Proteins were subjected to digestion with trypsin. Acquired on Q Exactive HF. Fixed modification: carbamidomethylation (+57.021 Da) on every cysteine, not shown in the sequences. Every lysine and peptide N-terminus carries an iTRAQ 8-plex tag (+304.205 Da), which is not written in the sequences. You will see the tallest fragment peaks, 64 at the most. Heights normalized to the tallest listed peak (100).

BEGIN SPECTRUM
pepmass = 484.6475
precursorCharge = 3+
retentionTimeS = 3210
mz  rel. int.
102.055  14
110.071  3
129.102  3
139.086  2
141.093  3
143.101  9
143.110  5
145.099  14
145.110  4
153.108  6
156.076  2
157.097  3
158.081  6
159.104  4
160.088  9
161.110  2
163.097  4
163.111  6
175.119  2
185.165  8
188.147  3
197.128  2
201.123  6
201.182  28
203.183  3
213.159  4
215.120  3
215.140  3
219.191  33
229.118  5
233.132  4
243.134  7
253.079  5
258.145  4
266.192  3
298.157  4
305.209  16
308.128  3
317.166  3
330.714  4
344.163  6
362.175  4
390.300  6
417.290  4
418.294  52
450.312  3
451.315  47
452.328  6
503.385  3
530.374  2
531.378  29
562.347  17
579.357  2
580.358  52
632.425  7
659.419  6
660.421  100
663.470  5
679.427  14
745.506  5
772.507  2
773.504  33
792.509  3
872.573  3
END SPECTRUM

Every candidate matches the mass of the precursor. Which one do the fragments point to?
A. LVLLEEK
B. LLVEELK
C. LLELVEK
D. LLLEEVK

Answer: C, LLELVEK.

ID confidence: 99%
Peak annotations:
  102.055 E immonium
  185.165 LV-28 internal
  201.123 VE-28 internal
  213.159 LV internal
  215.140 LE-28 internal
  229.118 VE internal
  243.134 LE internal
  305.209 whole tag
  390.300 a1
  418.294 b1
  451.315 y1
  503.385 a2
  531.378 b2
  562.347 y2-18
  580.358 y2
  632.425 a3
  660.421 b3
  679.427 y3
  745.506 a4
  773.504 b4
  792.509 y4
  872.573 b5